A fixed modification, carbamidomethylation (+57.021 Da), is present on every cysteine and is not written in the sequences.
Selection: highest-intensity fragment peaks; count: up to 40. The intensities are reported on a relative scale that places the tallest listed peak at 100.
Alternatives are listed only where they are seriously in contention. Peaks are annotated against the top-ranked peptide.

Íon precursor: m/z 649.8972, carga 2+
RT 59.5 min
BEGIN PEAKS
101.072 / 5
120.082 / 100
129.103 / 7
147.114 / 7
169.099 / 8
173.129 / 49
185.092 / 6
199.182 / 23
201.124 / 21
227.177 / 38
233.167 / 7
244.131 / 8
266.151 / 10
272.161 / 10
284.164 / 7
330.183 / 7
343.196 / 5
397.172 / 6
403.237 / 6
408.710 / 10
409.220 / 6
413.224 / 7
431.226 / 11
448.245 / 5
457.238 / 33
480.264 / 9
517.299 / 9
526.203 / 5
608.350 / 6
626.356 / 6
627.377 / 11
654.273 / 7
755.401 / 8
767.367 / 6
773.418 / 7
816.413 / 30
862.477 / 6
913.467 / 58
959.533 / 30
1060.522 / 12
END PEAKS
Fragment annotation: 147.114: y(1); 448.245: y(4); 862.477: y(8); 959.533: y(9); 480.264: y(9) 2+; 227.177: b(2); 129.103: y(1)-H2O; 773.418: y(7)-H2O; 199.182: a(2); 272.161: internal VTA; 413.224: internal PALM
First choice: ILIPALMVTAEK [probable]
Precursor mass error: +9.2 ppm
Intensity explained: 24%
Cleavages seen: 5 of 11
Source protein: Bifunctional epoxide hydrolase 2 (EPHX2, P34913)
Species: Homo sapiens

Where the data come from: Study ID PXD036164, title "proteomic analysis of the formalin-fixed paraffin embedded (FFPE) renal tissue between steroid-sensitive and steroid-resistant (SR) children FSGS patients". Sample organism: Homo sapiens. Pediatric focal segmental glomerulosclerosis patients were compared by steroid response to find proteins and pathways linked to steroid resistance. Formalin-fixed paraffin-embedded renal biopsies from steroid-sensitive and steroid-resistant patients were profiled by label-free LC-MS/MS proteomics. The peptides come from proteins digested with trypsin. Data were collected with HCD fragmentation on Q Exactive HF.